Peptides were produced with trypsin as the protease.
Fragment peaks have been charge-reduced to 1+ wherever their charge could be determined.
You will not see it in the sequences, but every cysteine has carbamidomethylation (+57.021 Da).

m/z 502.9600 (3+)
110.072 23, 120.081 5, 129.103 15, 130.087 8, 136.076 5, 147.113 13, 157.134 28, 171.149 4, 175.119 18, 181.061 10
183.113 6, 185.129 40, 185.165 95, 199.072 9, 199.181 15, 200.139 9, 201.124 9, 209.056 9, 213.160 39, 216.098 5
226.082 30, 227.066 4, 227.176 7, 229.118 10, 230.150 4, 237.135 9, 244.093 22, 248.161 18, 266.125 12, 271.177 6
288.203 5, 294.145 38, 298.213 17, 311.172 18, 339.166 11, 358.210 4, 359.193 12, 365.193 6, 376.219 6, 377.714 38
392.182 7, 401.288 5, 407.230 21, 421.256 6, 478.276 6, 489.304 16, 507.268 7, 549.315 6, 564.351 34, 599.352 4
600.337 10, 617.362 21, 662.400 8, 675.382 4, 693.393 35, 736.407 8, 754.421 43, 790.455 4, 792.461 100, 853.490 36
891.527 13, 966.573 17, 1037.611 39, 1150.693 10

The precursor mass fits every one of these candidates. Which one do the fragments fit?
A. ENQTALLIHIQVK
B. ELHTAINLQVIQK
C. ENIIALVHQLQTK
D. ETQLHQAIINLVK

The answer is ENIIALVHQLQTK, option C. Matched b and y fragment ions: 2 for A, 2 for B, 12 for C and 1 for D.

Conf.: very strong
Peak identities: y6 754.421, y9 1037.611, y6^2+ 377.714, y7 853.490, b2-H2O 226.082, imm H 110.072, b2 244.093, y5 617.362, y2 248.161, y8 966.573, IIA internal 298.213, y4 489.304, y1-H2O 129.103, y1 147.113, y3-NH3 359.193, b3-H2O 339.166, y10 1150.693, y5-NH3 600.337, y1-NH3 130.087, y6-H2O 736.407, HQLQ internal 507.268, LVHQ internal 478.276, ALVH internal 421.256, VHQ internal 365.193, y3 376.219, a2 216.098, y2-H2O 230.150, y5-H2O 599.352, y3-H2O 358.210, b2-NH3 227.066